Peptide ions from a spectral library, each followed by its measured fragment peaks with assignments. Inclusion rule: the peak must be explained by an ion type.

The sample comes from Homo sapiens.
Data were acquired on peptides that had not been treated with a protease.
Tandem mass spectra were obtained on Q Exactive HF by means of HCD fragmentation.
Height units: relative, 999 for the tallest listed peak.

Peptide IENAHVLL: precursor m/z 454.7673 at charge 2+
795.437[19] "y7";666.396[16] "y6";664.342[44] "b6";565.273[45] "b5";537.280[18] "a5";452.191[36] "int. ENAH";422.216[64] "int. NAHV";332.676[18] "b6 2+";
323.147[76] "int. NAH";308.173[16] "int. AHV";283.140[38] "b5 2+";245.186[22] "y2";243.134[71] "b2";237.135[42] "int. HV";215.139[193] "a2";209.140[16] "int. HV-CO";
132.102[60] "y1";110.072[139] "H immonium";102.055[196] "E immonium";86.097[999] "L/I immonium";84.045[79] "E-H2O immonium";72.082[209] "V immonium"
Probability correct: 95%

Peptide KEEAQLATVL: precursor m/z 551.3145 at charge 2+
970.518[64] "b9";952.513[30] "b9-H2O";871.452[154] "b8";853.442[364] "b8-H2O";770.405[133] "b7";699.368[226] "b6";586.284[235] "b5";569.257[42] "b5-NH3";
458.226[41] "b4";436.229[69] "b8 2+";427.225[95] "b8-H2O 2+";387.188[29] "b3";385.706[67] "b7 2+";350.188[63] "b6 2+";293.645[61] "b5 2+";286.177[33] "int. LAT";
268.166[115] "int. LAT-H2O";258.145[48] "b2";240.135[35] "b2-H2O";231.171[242] "y2";201.124[184] "int. TV";200.104[39] "int. AQ";185.129[33] "int. LA";173.129[186] "int. TV-CO";
173.092[51] "int. AT";157.134[33] "int. LA-CO";155.082[106] "int. AT-H2O";132.102[514] "y1";102.056[87] "E immonium";101.108[30] "a1";101.072[72] "Q immonium";86.097[999] "L/I immonium";
84.081[743] "K-NH3 immonium";84.045[163] "E-H2O immonium"
Probability correct: 99%